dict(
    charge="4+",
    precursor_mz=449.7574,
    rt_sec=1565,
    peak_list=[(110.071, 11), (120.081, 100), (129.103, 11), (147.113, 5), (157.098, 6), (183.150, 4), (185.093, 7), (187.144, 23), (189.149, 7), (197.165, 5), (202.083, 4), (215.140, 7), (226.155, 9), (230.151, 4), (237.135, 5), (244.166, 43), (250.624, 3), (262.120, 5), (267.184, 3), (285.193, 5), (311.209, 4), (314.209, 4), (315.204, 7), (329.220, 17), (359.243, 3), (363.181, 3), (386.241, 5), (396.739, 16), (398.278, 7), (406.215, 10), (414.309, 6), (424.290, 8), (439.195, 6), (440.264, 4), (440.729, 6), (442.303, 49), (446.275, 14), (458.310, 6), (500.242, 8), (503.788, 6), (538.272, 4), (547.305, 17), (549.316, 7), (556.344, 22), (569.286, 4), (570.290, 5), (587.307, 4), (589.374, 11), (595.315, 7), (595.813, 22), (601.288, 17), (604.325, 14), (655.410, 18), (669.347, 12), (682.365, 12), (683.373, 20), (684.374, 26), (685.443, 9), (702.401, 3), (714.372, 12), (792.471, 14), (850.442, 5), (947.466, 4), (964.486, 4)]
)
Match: KTVLFNSDVHVGLAAPK 99%
Monoisotopic mass: 1794.9992 Da
Precursor mass error: +0.7 ppm
Intensity explained: 66%
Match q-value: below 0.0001
Protein: Homogentisate 12-dioxygenase (Celly_0865, F0RD10)
Precursor neutral mass: 1795.000 Da
Labelled peaks: 110.071 = imm H, 120.081 = imm F, 129.103 = y1-18, 147.113 = y1, 157.098 = int VG, 202.083 = int NS, 226.155 = y2-18, 230.151 = b2, 237.135 = int VH, 244.166 = y2, 262.120 = int FN, 311.209 = b3-18, 314.209 = int TVL, 315.204 = y3, 329.220 = b3, 386.241 = y4, 396.739 = y8(2+), 414.309 = a4, 424.290 = b4-18, 439.195 = int SDVH, 442.303 = b4, 446.275 = y9(2+), 503.788 = y10(2+), 547.305 = y11(2+), 556.344 = y6, 589.374 = b5, 595.315 = y12-18(2+), 595.813 = y12-17(2+), 604.325 = y12(2+), 655.410 = y7, 669.347 = y13-17(2+), 792.471 = y8

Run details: The study covers Cellulophaga lytica and Pseudosulfitobacter pseudonitzschiae. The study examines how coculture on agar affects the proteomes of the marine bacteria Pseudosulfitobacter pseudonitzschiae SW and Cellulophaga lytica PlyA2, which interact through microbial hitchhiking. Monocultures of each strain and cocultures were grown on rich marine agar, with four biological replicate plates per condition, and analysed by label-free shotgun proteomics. Conditions of this sample: material: cells from agar colonies; medium: RMAR agar (1.2% agar). The sample was digested using trypsin. These are HCD spectra acquired on Orbitrap Exploris 480.